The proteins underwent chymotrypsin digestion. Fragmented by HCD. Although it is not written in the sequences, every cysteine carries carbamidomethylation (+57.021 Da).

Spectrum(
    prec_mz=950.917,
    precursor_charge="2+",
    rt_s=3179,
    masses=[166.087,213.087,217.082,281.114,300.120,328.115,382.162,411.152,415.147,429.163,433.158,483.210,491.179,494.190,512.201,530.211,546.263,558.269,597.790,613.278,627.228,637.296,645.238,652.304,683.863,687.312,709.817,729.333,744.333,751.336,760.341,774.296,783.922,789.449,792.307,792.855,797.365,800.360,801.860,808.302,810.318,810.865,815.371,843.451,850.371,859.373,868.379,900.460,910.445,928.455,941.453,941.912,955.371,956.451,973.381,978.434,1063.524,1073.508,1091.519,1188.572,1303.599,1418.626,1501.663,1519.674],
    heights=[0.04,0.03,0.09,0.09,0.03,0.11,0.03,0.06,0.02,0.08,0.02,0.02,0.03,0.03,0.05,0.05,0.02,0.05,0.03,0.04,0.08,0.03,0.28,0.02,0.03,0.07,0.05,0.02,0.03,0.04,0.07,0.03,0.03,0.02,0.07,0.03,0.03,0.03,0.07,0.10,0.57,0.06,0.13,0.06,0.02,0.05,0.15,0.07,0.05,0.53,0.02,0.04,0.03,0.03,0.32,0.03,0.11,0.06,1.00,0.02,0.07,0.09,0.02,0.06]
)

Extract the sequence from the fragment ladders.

Precursor m/z = 950.917, charge = 2+, neutral mass = 1899.819 Da.

y series, C-terminal residue first, counted from water plus a proton (19.018):
y1 166.087: +147.069 = F
y2 281.114: +115.027 = D
y3 382.162: +101.048 = T
y4 483.210: +101.048 = T
y? 810.318: +327.108 = a gap, not read here
y? 973.381: +163.063 = Y
Beyond the last y ion, up to the whole peptide (MH+): 927.45 = a gap, not read here

The b series goes from the N-terminus, and its starting value is a proton (1.007):
b? 558.269: +557.262 = a gap, not read here
b? 687.312: +129.043 = E
b? 744.333: +57.021 = G
b? 815.371: +71.038 = A
b? 928.455: +113.084 = L/I
b? 1091.519: +163.064 = Y
b? 1188.572: +97.053 = P
b? 1303.599: +115.027 = D
b? 1418.626: +115.027 = tentatively D
b? 1519.674: +101.048 = T
Step from the last b ion to MH+ less water: 363.14 = a gap, not read here

Reading, N- to C-terminus: (557.262 Da)EGALYPD(115.027 Da)TTDF (unresolved stretches are given as masses). L is written for L/I.

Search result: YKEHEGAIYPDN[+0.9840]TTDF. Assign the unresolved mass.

YKEH weighs 557.260, for the gap of 557.262.
N[+0.9840] weighs 115.027, for the gap of 115.027.
Total: 1899.816 Da calculated, 1899.819 Da from the precursor.

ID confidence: near certain, 99%
Interpreted peaks: y1 = 166.087, y2 = 281.114, y3 = 382.162, y4 = 483.210, y7 = 810.318, y8 = 973.381, b4 = 558.269, b5 = 687.312, b6 = 744.333, b7 = 815.371, b8 = 928.455, b9 = 1091.519, b9++ = 546.263, b10 = 1188.572, b11 = 1303.599, b11++ = 652.304, b12 = 1418.626, b12++ = 709.817, b13 = 1519.674, b13++ = 760.341, b14++ = 810.865, b15++ = 868.379, y7-H2O = 792.307, y8-H2O = 955.371, b7-H2O = 797.365, b8-H2O = 910.445, b9-H2O = 1073.508, b13-H2O = 1501.663, b13-H2O++ = 751.336, b14-H2O++ = 801.860, b15-H2O++ = 859.373, a8 = 900.460, a9 = 1063.524, precursor-H2O++ = 941.912, int PD = 213.087, int N[+0.9840]T = 217.082, int PDN[+0.9840] = 328.115, int PDN[+0.9840]T = 429.163, int DN[+0.9840]TT = 433.158, int YPDN[+0.9840] = 491.179, int PDN[+0.9840]TT = 530.211, int PDN[+0.9840]TTD = 645.238